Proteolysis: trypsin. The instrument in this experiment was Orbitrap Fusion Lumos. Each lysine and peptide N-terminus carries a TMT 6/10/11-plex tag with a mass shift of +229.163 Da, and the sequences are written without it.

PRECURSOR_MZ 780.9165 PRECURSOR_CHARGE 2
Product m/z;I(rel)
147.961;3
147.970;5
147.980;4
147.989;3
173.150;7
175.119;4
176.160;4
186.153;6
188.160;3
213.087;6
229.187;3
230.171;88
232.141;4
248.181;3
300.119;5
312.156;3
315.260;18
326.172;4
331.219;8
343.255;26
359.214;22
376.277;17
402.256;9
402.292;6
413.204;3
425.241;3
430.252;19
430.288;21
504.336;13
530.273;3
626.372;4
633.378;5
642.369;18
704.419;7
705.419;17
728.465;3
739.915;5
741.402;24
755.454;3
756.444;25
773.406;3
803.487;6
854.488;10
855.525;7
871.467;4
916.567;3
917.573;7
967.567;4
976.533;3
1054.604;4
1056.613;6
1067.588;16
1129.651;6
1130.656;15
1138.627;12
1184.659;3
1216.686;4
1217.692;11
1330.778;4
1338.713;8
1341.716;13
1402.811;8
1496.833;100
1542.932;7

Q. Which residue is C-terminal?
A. Arginine, i.e. R.

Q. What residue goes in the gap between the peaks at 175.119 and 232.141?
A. It works out to 57.022, which fits glycine (G) (residue mass 57.021).

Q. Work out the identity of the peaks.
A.
175.119	y1
230.171	tag ion
232.141	y2
331.219	a1
359.214	b1
402.256	a2
430.252	b2
530.273	y5-CH4SO
626.372	b4
741.402	b5
756.444	y7-CH4SO
854.488	b6
871.467	y8-CH4SO
967.567	b7
1054.604	b8
1067.588	y10-CH4SO
1138.627	y11-CH4SO

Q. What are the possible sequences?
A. EAPVDLLSQM[Oxidation]GR (firm, 99%)

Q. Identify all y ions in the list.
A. y1 and y2.

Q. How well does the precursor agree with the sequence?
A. Using the theoretical m/z of 780.9163, one obtains an error of +0.3 ppm.

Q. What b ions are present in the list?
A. b1, b2, b4, b5, b6, b7 and b8.

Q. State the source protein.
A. Transmembrane protein 109 (A0A8C0P240), residues 48 to 59; it is shared, with other genes numbering 1.